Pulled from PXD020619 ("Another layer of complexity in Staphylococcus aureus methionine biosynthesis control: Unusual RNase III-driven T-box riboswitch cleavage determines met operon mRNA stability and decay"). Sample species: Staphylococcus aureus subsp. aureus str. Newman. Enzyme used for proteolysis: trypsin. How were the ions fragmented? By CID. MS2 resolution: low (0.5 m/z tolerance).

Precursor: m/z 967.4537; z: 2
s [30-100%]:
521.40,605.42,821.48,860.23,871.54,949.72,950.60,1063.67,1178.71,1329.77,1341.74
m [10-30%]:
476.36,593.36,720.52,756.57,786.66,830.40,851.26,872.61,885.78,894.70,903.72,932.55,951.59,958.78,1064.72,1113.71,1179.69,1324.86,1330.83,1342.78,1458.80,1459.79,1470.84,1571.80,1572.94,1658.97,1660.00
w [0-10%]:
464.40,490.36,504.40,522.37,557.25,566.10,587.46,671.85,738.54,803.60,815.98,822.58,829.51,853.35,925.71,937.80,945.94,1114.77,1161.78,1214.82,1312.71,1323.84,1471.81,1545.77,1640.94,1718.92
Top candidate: SKFTEYDNKTDESIEK [secure, 99%]
Mods: none
Molecular formula: C83H128N20O33
Share of listed intensity explained: 83%
Cleavages seen: 14 of 15
Protein: Uncharacterized protein (NWMN_1645, A0A0H3K8U0)
Order not shown by the fragments: S1-K2
Annotated peaks: b(4) = 464.40, y(4) = 476.36, y(5)-H2O = 587.46, b(5) = 593.36, y(5) = 605.42, y(6) = 720.52, b(6)-H2O = 738.54, b(6) = 756.57, y(13)^2+ = 786.66, y(7)-H2O = 803.60, y(7) = 821.48, y(7) isotope = 822.58, y(14)-H2O^2+ = 851.26, y(14)^2+ = 860.23, b(7) = 871.54, b(7) isotope = 872.61, b(15)^2+ = 894.70, y(8)-NH3 = 932.55, y(8) = 949.72, y(8) isotope = 950.60, parent-H2O^2+ = 958.78, y(9) = 1063.67, y(9) isotope = 1064.72, b(9) = 1113.71, b(9) isotope = 1114.77, y(10)-NH3 = 1161.78, y(10) = 1178.71, y(10) isotope = 1179.69, b(10) = 1214.82, b(11)-NH3 = 1312.71, y(11)-H2O = 1323.84, b(11) = 1329.77, b(11) isotope = 1330.83, y(11) = 1341.74, y(11) isotope = 1342.78, b(12) = 1458.80, b(12) isotope = 1459.79, y(12) = 1470.84, y(12) isotope = 1471.81, b(13) = 1545.77, y(13) = 1571.80, y(13) isotope = 1572.94, b(14)-H2O = 1640.94, b(14) = 1658.97, b(14) isotope = 1660.00, y(14) = 1718.92